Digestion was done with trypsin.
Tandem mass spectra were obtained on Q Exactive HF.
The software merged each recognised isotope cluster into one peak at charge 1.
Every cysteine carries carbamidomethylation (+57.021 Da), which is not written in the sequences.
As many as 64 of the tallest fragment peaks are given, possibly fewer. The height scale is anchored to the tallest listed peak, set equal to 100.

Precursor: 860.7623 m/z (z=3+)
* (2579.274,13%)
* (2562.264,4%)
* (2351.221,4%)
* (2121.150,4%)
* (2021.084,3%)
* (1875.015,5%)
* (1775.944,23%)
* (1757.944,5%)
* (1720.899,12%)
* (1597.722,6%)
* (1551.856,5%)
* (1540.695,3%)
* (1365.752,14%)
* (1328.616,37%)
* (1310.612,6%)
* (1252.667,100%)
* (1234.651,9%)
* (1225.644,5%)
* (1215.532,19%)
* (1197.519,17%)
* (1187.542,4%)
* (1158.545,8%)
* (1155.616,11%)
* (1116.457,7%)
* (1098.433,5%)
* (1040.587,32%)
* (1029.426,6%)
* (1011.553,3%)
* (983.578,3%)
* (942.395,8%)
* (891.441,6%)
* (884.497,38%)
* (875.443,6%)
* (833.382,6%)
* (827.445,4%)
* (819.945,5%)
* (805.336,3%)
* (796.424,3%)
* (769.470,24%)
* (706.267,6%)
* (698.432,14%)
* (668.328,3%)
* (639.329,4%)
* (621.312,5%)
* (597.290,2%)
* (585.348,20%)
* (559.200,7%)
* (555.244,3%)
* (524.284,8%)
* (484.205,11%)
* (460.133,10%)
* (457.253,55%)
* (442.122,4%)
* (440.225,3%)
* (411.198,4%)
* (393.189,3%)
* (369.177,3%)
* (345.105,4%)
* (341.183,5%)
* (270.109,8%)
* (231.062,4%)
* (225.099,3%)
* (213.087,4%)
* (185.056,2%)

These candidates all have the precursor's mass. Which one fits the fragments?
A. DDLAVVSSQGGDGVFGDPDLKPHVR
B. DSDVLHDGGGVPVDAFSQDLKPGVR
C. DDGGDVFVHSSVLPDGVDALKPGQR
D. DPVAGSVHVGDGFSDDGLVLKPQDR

Choose C, DDGGDVFVHSSVLPDGVDALKPGQR.

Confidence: almost certain
Explained peaks: 457.253 = y4 | 585.348 = y5 | 698.432 = y6 | 769.470 = y7 | 884.497 = y8 | 1040.587 = y10 | 1155.616 = y11 | 1252.667 = y12 | 1365.752 = y13 | 1551.856 = y15 | 819.945 = y16(2+) | 1775.944 = y17 | 1875.015 = y18 | 1011.553 = y19(2+) | 2121.150 = y20 | 231.062 = b2 | 345.105 = b4 | 460.133 = b5 | 559.200 = b6 | 706.267 = b7 | 805.336 = b8 | 942.395 = b9 | 1029.426 = b10 | 1116.457 = b11 | 1215.532 = b12 | 1328.616 = b13 | 1540.695 = b15 | 1597.722 = b16 | 440.225 = y4-NH3 | 1234.651 = y12-H2O | 1757.944 = y17-H2O | 442.122 = b5-H2O | 1197.519 = b12-H2O | 1310.612 = b13-H2O | 1187.542 = a12 | 213.087 = int. PD | 225.099 = int. HS | 270.109 = int. PDG | 369.177 = int. PDGV | 411.198 = int. VHSS | 484.205 = int. PDGVD | 555.244 = int. PDGVDA